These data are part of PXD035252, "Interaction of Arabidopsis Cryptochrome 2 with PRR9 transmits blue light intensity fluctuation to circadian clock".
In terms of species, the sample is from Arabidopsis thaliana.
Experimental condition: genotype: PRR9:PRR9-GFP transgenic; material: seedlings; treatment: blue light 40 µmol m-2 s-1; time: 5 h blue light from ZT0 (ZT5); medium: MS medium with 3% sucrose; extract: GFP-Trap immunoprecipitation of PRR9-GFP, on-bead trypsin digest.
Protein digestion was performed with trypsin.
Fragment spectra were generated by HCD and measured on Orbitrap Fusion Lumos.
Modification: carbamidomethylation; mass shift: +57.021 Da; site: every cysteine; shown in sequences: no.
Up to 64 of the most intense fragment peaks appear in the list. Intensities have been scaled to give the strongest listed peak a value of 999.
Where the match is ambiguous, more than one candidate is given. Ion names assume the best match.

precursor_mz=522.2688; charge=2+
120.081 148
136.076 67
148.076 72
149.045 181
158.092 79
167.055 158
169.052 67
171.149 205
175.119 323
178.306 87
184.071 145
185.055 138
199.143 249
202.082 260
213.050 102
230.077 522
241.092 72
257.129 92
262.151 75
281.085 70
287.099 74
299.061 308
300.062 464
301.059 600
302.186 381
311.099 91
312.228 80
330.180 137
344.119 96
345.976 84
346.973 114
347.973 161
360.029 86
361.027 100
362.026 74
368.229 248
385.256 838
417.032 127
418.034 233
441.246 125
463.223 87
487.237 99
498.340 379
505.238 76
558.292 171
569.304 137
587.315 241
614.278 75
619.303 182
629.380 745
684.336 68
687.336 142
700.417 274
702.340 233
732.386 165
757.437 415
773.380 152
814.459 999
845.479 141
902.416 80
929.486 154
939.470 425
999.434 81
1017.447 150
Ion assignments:
mz,ion
175.119,y1 +R
385.256,y3 +PI
498.340,y4 +I
629.380,y5 +M
700.417,y6 +A
757.437,y7 +G
814.459,y8 +G
929.486,y9 +D
230.077,b2 +ND
287.099,b3 +G
344.119,b4 +G
158.092,y1-NH3
368.229,y3-NH3
213.050,b2-NH3
202.082,a2
Matches: {"NDGGAMIPIR": "very strong"}
PTMs: none | Formula: C43H74N14O14S | Calculated monoisotopic mass: 1042.5230 Da | Precursor mass error: +0.1 ppm | Explained intensity: 42% | Bond coverage: 8 of 9 | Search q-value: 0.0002 | Protein match: S-adenosylmethionine synthase 3 (METK3, Q9SJL8) | Location: 178-187 | Neutral mass: 1042.523 Da